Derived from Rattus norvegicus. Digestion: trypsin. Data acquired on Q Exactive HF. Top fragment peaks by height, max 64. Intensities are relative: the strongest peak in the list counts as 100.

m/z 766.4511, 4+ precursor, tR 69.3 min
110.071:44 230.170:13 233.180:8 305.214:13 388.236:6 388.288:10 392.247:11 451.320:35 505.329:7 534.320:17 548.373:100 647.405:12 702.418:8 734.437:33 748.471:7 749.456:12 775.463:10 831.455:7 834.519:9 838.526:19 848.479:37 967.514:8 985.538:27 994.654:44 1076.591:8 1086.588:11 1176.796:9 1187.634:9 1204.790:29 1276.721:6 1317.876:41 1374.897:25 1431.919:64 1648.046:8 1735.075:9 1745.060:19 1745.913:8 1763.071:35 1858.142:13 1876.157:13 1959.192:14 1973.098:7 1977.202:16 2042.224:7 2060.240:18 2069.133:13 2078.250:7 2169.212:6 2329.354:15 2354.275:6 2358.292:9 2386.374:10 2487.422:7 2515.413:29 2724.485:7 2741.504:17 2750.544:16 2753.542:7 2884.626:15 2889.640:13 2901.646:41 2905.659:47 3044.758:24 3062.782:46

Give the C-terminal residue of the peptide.
That is lysine (K).

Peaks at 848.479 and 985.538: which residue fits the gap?
Peak-to-peak difference 137.059; matches histidine (H), residue mass 137.059.

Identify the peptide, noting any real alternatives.
(+304.21)-SIGK(+304.21)PLLGGPFSLTTHNGEPK(+304.21) - 99%

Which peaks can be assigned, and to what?
548.373 -> y(2); 1431.919 -> b(9); 3062.782 -> parent; 994.654 -> b(4); 110.071 -> imm. H; 1317.876 -> b(7); 848.479 -> y(5); 1763.071 -> b(12); 451.320 -> y(1); 734.437 -> y(4); 1204.790 -> b(6); 2515.413 -> b(19); 985.538 -> y(6); 1374.897 -> b(8); 1745.060 -> b(12)-H2O; 838.526 -> b(11)²⁺; 2060.240 -> b(15)-H2O; 1977.202 -> b(14); 2329.354 -> b(17); 1959.192 -> b(14)-H2O; 1876.157 -> b(13); 2069.133 -> y(17); 1858.142 -> b(13)-H2O; 305.214 -> whole tag; 392.247 -> b(1); 1086.588 -> y(7); 2386.374 -> b(18); 1735.075 -> a(12); 1187.634 -> y(8); 1176.796 -> a(6); 1745.913 -> y(14); 831.455 -> y(5)-NH3; 2078.250 -> b(15); 2487.422 -> a(19); 505.329 -> b(2)

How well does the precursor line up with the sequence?
Computed m/z 766.4509, giving +0.2 ppm error.

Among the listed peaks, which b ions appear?
b1, b2, b4, b6, b7, b8, b9, b11, b12, b13, b14, b15, b17, b18 and b19.

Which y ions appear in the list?
y1, y2, y4, y5, y6, y7, y8, y14 and y17.